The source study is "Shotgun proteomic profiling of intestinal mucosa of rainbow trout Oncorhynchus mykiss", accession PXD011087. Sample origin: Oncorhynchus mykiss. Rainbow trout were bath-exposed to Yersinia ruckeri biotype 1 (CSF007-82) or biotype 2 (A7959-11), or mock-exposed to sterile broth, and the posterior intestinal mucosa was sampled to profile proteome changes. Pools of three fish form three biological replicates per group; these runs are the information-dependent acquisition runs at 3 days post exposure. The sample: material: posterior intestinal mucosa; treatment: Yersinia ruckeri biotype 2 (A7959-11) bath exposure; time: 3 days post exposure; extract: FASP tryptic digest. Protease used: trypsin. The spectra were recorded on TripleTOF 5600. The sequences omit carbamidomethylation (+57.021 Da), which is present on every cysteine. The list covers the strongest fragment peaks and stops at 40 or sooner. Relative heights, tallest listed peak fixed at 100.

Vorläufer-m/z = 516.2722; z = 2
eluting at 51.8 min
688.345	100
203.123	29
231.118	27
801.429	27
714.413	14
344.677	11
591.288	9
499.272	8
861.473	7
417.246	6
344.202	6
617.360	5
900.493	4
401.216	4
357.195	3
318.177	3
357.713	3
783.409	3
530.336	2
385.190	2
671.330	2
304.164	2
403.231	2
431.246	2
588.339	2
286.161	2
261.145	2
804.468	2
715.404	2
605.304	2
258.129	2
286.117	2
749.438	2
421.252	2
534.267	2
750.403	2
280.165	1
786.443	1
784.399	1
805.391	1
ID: MVLPGMVER (prob. 0.99)
Modifications: none | Monoisotopic mass: 1030.5304 Da | Residues whose order the peaks leave open: E8-R9
Marked peaks: 203.123 (a2); 231.118 (b2); 304.164 (y2); 344.202 (b3); 344.677 (y6^2); 385.190 (int. PGMV); 401.216 (y7^2); 403.231 (y3); 534.267 (y4); 591.288 (y5); 671.330 (y6-NH3); 688.345 (y6); 783.409 (y7-H2O); 784.399 (y7-NH3); 801.429 (y7); 900.493 (y8)